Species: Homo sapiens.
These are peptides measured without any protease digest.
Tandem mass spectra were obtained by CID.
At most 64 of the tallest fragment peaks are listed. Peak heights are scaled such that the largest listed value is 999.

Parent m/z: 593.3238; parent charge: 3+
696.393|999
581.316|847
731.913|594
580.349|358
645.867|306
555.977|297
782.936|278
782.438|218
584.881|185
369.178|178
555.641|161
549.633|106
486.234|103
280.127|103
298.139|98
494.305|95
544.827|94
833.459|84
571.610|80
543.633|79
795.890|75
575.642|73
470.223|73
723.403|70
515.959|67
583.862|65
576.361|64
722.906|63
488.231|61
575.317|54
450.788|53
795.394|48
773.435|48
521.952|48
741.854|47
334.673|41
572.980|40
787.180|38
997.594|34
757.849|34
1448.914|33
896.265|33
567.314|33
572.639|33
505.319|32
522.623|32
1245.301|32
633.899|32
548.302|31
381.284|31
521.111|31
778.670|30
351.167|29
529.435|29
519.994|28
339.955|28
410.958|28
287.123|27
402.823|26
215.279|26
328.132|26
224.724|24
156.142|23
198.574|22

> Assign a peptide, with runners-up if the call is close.
(ac)-ATTATMATSGSARKRLL, confident, 99%

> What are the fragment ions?
y(13)++ at 696.393 | y(14)++ at 731.913 | y(11)++ at 580.349 | y(12)++ at 645.867 | y(16)+++ M+1 at 555.977 | y(15)++ M+1 at 782.936 | y(15)++ at 782.438 | b(4)-H2O at 369.178 | y(16)+++ at 555.641 | b(3)-H2O at 298.139 | y(9)++ at 494.305 | y(10)++ at 544.827 | b(5)-H2O at 470.223 | y(14)-NH3++ at 723.403 | y(14)-H2O++ at 722.906 | b(5) at 488.231 | y(8)++ at 450.788 | y(15)-H2O++ at 773.435